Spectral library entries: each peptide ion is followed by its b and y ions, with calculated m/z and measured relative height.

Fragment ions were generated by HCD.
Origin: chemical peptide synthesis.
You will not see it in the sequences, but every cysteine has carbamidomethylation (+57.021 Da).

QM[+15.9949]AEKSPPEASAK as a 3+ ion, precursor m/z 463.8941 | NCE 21
147.113/60 = y1
276.101/70 = b2
301.661/50 = y6²⁺
346.158/60 = b6²⁺
350.187/1000 = y7²⁺
376.219/110 = y4
393.703/180 = y8²⁺
394.684/110 = b7²⁺
457.751/110 = y9²⁺
476.181/30 = b4
505.262/140 = y5
522.272/110 = y10²⁺
557.791/560 = y11²⁺
602.314/850 = y6
604.276/100 = b5
622.285/40 = b12²⁺
631.308/70 = y12²⁺
691.308/80 = b6
699.367/310 = y7
786.399/70 = y8

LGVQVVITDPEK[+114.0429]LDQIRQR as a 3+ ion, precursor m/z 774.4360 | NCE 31
171.113/40 = b2
175.119/20 = y1
270.181/60 = b3
350.714/20 = y5²⁺
398.240/140 = b4
497.308/90 = b5
585.839/30 = y8²⁺
596.377/40 = b6
698.886/1000 = y10²⁺
700.421/100 = y5
756.400/90 = y11²⁺
806.924/320 = y12²⁺
863.466/530 = y13²⁺
913.000/830 = y14²⁺
962.534/460 = y15²⁺
1026.563/170 = y16²⁺
1104.608/20 = y18²⁺

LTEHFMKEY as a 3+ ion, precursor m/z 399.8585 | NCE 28
182.081/260 = y1
215.139/50 = b2
311.124/40 = y2
359.167/20 = y5²⁺
427.697/760 = y6²⁺
439.219/160 = y3
481.241/10 = b4
492.218/160 = y7²⁺
508.747/10 = b8²⁺
542.742/1000 = y8²⁺
570.259/170 = y4
717.328/250 = y5
854.387/190 = y6